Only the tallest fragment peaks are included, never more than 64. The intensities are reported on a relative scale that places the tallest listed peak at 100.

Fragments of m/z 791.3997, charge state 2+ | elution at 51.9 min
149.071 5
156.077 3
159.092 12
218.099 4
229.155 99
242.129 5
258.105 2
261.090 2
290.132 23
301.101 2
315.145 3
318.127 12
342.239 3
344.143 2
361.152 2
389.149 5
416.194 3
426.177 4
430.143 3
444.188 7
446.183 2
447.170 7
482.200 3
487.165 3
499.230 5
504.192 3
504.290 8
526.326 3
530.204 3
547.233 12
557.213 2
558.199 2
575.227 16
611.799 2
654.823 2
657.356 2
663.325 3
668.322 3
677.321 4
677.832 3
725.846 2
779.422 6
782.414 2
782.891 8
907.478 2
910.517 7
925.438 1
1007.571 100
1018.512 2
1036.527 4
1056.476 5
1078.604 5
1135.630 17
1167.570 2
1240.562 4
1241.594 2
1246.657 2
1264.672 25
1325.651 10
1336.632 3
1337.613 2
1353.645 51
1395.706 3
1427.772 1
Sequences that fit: {"WMEGAPPRMPSLPL": "99%"}
Modified residues: none
Chemical formula: C72H112N18O18S2
Explained intensity: 82%
Bonds covered: 11 of 13
Residues the ladder does not order: P7-R8, P10-S11
Ion assignments: 1007.571 [y(9)] | 229.155 [y(2)] | 1353.645 [b(12)] | 1264.672 [y(12)] | 290.132 [a(2)] | 1135.630 [y(11)] | 575.227 [b(5)] | 318.127 [b(2)] | 547.233 [a(5)] | 159.092 [W immonium] | 1325.651 [a(12)] | 504.290 [y(9) 2+] | 782.891 [p-NH3 2+] | 447.170 [b(3)] | 910.517 [y(8)] | 389.149 [internal MEGA] | 1078.604 [y(10)] | 1056.476 [b(9)] | 1240.562 [b(11)] | 677.321 [b(12) 2+] | 342.239 [y(3)] | 526.326 [y(5)] | 1395.706 [y(13)] | 668.322 [b(12)-H2O 2+] | 504.192 [b(4)] | 725.846 [b(13) 2+] | 261.090 [internal ME] | 557.213 [b(5)-H2O] | 1246.657 [y(12)-H2O] | 925.438 [b(8)]

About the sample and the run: The sample: run type: standard. Spectra were acquired by HCD fragmentation. The peptides are synthetic standards.